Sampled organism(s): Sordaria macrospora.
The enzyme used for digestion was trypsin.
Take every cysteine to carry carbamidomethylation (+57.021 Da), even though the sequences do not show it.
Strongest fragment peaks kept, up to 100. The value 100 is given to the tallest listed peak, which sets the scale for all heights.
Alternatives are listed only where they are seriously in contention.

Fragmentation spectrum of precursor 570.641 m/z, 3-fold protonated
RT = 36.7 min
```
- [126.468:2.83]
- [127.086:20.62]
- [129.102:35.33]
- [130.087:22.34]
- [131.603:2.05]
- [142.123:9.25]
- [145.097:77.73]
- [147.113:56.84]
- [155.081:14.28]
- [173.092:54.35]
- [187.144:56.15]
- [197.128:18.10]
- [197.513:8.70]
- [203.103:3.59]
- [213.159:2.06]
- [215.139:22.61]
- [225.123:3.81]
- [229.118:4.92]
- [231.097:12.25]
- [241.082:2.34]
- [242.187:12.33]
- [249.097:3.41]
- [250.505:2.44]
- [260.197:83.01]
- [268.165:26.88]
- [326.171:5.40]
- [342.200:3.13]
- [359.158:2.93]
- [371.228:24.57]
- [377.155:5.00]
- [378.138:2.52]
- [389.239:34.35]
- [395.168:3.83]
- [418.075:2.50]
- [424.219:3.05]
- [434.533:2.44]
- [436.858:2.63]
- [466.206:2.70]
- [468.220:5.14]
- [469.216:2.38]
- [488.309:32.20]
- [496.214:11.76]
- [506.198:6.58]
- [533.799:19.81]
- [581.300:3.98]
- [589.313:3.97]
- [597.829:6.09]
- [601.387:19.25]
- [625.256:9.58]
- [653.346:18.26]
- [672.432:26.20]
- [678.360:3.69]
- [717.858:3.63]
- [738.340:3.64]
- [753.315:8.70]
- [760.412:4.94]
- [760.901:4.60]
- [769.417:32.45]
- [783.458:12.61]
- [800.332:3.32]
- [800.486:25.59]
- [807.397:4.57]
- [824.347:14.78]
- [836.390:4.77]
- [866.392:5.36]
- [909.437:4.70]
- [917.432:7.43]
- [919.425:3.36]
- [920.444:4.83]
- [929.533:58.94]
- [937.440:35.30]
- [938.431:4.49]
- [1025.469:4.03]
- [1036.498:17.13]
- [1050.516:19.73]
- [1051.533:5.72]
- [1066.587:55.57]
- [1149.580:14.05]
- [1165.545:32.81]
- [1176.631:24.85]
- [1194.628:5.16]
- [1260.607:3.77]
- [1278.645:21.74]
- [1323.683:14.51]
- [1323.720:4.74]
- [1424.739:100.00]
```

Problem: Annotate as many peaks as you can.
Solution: 147.113 is y1 +K, 260.197 is y2 +L, 389.239 is y3 +E, 488.309 is y4 +V, 601.387 is y5 +L, 672.432 is y6 +A, 800.486 is y7 +Q, 929.533 is y8 +E, 1066.587 is y9 +H, 533.799 is y9++, 597.829 is y10++ +Q, 1323.683 is y11 +E, 1424.739 is y12 +T, 769.417 is y13++ +L, 173.092 is b2 +AT, 129.102 is y1-H2O, 130.087 is y1-NH3, 242.187 is y2-H2O, 371.228 is y3-H2O, 783.458 is y7-NH3, 1176.631 is y10-H2O, 589.313 is y10-NH3++, 653.346 is y11-H2O++, 760.412 is y13-H2O++, 760.901 is y13-NH3++, 155.081 is b2-H2O, 268.165 is b3-H2O, 145.097 is a2, 187.144 is internal TL-CO, 197.128 is internal TL-H2O, 203.103 is internal TE-CO, 213.159 is internal LV, 215.139 is internal TL, 229.118 is internal VE, 231.097 is internal TE, 342.200 is internal LVE, 359.158 is internal TEQ, 377.155 is internal EQH-H2O, 395.168 is internal EQH, 466.206 is internal HEQA, 496.214 is internal TEQH

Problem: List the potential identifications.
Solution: ATLTEQHEQALVELK
Est. probability: 99%